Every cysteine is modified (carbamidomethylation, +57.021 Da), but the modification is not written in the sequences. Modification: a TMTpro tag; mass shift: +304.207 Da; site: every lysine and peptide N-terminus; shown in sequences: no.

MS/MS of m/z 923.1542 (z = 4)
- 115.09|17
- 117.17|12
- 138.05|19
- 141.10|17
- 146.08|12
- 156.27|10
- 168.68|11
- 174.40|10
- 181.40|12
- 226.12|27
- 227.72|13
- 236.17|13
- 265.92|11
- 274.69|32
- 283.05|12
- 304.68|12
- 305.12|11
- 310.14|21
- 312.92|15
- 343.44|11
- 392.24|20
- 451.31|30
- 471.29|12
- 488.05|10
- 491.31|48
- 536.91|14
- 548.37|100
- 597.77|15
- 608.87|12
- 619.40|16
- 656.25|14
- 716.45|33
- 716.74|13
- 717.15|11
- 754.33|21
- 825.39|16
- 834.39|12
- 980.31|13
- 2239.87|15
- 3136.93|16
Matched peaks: 274.69 y2^2 | 392.24 b1 | 451.31 y1 | 471.29 y6^2 | 491.31 b2 | 548.37 y2 | 619.40 y3 | 716.45 y4
Interpretation: SVPCDSNEANEMMPET(+79.97)PTGDSDPQPAPK
Confidence in the match: tentative
Could also be: SVPCDSNEANEMMPETPTGDS(+79.97)DPQPAPK (speculative); SVPCDSNEANEMMPETPT(+79.97)GDSDPQPAPK (speculative)
Protein match: Sperm protein associated with the nucleus on the X chromosome A (SPANXA1, Q9NS26) | Residues: 13-40

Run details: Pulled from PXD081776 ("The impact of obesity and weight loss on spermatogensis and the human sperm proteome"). Sample organism: Homo sapiens. Proteins were proteolysed with trypsin. Peptides were fragmented with HCD and the spectra were recorded on Q Exactive.